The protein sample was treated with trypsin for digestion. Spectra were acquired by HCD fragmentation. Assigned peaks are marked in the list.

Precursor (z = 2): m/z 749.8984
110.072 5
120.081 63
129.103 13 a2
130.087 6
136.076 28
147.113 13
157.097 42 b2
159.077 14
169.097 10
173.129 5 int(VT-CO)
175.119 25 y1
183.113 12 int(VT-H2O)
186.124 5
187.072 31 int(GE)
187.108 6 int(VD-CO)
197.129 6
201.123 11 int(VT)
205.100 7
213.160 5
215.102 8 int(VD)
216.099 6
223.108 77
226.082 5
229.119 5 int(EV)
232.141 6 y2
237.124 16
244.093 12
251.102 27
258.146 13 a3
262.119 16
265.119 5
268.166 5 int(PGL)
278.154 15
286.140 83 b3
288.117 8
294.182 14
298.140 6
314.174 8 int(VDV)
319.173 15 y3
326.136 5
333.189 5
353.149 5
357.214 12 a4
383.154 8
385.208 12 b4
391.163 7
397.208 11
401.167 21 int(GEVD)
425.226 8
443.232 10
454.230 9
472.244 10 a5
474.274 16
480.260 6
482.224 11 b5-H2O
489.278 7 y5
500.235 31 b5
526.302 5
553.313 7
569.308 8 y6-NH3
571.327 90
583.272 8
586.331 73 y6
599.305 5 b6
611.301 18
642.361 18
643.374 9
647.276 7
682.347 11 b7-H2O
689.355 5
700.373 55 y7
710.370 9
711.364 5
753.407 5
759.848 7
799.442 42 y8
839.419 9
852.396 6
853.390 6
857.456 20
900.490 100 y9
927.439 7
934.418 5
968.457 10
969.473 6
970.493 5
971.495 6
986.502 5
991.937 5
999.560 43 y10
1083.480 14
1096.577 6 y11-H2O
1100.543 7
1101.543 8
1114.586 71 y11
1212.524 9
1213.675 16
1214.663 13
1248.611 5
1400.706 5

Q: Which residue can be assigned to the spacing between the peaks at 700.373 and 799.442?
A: The spacing comes out at 99.069. That corresponds to valine (V), residue mass 99.068.

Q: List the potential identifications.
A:
1. VGEVDVTVNPGLSGR	high
Likely interfering peptide: TGEEDEEVMFSAR, charge 2, m/z 750.32; its peaks: 159.08 [b2], 288.12 [b3], 333.19 [y3], 480.26 [y4], 611.30 [y5], 710.37 [y6], 968.46 [y8], 1083.48 [y9], 1212.52 [y10]